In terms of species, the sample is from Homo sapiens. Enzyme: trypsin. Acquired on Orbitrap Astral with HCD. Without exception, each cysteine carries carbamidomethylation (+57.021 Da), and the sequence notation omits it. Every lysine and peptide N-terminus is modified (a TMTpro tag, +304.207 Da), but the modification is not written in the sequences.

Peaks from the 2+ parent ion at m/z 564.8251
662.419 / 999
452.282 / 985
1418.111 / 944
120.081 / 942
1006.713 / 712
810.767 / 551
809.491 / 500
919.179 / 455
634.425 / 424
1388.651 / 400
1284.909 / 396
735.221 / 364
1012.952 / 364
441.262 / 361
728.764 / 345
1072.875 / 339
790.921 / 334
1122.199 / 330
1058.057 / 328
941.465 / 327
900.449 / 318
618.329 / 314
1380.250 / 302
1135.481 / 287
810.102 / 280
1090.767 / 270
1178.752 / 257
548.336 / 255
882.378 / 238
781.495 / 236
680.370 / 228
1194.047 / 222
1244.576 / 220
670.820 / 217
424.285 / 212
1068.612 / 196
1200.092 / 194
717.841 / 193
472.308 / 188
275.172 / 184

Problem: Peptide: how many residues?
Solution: Residues: 7.

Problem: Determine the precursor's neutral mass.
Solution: M = (m/z − 1.00728) × 2 = 1127.636 Da.

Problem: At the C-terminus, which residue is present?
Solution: Valine [V].

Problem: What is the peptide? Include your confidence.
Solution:
1. FPLFMAV	very likely, 85%

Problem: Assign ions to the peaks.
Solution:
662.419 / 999 b3
452.282 / 985 b1
1418.111 / 944 n/a
120.081 / 942 immonium F
1006.713 / 712 n/a
810.767 / 551 n/a
809.491 / 500 b4
919.179 / 455 n/a
634.425 / 424 a3
1388.651 / 400 n/a
1284.909 / 396 n/a
735.221 / 364 n/a
1012.952 / 364 n/a
441.262 / 361 n/a
728.764 / 345 n/a
1072.875 / 339 n/a
790.921 / 334 n/a
1122.199 / 330 n/a
1058.057 / 328 n/a
941.465 / 327 n/a
900.449 / 318 n/a
618.329 / 314 n/a
1380.250 / 302 n/a
1135.481 / 287 n/a
810.102 / 280 n/a
1090.767 / 270 n/a
1178.752 / 257 n/a
548.336 / 255 n/a
882.378 / 238 n/a
781.495 / 236 a4
680.370 / 228 n/a
1194.047 / 222 n/a
1244.576 / 220 n/a
670.820 / 217 n/a
424.285 / 212 a1
1068.612 / 196 n/a
1200.092 / 194 n/a
717.841 / 193 n/a
472.308 / 188 n/a
275.172 / 184 n/a

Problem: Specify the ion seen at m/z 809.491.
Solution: m/z 809.491 is labelled b4, which refers to the first 4 residues (FPLF), charge 1+.

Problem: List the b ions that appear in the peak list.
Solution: b1, b3 and b4.